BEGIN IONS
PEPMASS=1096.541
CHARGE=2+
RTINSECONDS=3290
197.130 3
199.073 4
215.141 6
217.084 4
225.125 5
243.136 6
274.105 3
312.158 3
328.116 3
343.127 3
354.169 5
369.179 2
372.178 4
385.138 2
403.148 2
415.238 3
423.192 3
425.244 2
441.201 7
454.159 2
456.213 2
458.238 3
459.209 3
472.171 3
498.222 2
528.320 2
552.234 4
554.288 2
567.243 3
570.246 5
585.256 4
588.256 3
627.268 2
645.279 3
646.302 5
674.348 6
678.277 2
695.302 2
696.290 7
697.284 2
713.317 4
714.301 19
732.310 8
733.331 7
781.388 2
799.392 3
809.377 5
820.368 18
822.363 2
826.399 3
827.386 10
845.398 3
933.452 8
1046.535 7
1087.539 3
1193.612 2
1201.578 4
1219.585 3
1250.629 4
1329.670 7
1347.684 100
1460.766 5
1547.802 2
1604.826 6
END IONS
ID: EIESQ[Deamidated]GSIPGFLISSGMSSHK (99%)
Monoisotopic mass: 2191.0467 Da
Cleavages seen: 15 of 20
Protein's organism: Homo sapiens
Neutral mass: 2191.067 Da
Residues the ladder does not order: E1-I2, G16-M17, S18-K21
Fragment matches:
  458.24 y4
  646.30 y6
  733.33 y7
  820.37 y8
  933.45 y9
  1046.54 y10
  1193.61 y11
  1250.63 y12
  1347.68 y13
  674.35 y13^2
  1460.77 y14
  1547.80 y15
  1604.83 y16
  243.14 b2
  372.18 b3
  459.21 b4
  588.26 b5
  645.28 b6
  732.31 b7
  845.40 b8
  1329.67 y13-18
  225.13 b2-18
  354.17 b3-18
  441.20 b4-18
  570.25 b5-18
  627.27 b6-18
  714.30 b7-18
  827.39 b8-18
  215.14 a2
  1087.54 precursor-18^2
  199.07 int. ES-18
  217.08 int. ES
  274.11 int. SQ[Deamidated]G
  403.15 int. ESQ[Deamidated]G
  415.24 int. IPGF
  528.32 int. PGFLI

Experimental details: The sample was prepared from Homo sapiens. The proteins had been digested by trypsin. These are HCD spectra.